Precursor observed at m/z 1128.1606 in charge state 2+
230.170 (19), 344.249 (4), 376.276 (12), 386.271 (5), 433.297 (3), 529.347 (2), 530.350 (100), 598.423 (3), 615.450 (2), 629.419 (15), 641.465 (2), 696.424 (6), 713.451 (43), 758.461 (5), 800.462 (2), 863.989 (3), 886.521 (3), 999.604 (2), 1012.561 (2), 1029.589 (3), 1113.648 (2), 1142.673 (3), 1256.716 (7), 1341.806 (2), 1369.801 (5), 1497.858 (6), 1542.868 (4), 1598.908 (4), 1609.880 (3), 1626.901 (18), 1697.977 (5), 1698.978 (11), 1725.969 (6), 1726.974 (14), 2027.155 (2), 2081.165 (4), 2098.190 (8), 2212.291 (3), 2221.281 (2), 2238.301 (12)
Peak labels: y1 +K(tmt) at 376.276 | y2 +G at 433.297 | y3 +P at 530.350 | y4 +V at 629.419 | y5 +E at 758.461 | y6 +Q at 886.521 | y7 +L at 999.604 | y8 +N at 1113.648 | y13 at 1542.868 | b1 +(tmt)-R at 386.271 | b3 +VI at 598.423 | b4 +D at 713.451 | b8 at 1029.589 | b9 +L at 1142.673 | b10 +N at 1256.716 | b11 +L at 1369.801 | b12 +Q at 1497.858 | b13 +E at 1626.901 | b14 +V at 1725.969 | b4-NH3 at 696.424 | b8-NH3 at 1012.561 | b13-NH3 at 1609.880 | a11 at 1341.806 | a13 at 1598.908 | a14 at 1697.977 | tag ion at 230.170
What it could be:
* (tmt)-RVIDSTGALNLQEVPGK(tmt)	99%
PTMs: a TMT 6/10/11-plex tag on the N-terminus and a TMT 6/10/11-plex tag on K17 | Calculated mass: 2254.3051 Da | Mass error: +0.7 ppm | Share of listed intensity explained: 80% | Bond coverage: 12 of 16 | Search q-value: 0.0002 | Measured neutral mass: 2254.307 Da | Order not fixed by the main ion series: V2-I3, S5-A8

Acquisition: Source organism: Staphylococcus aureus. Digestion: trypsin. Instrument | Q Exactive.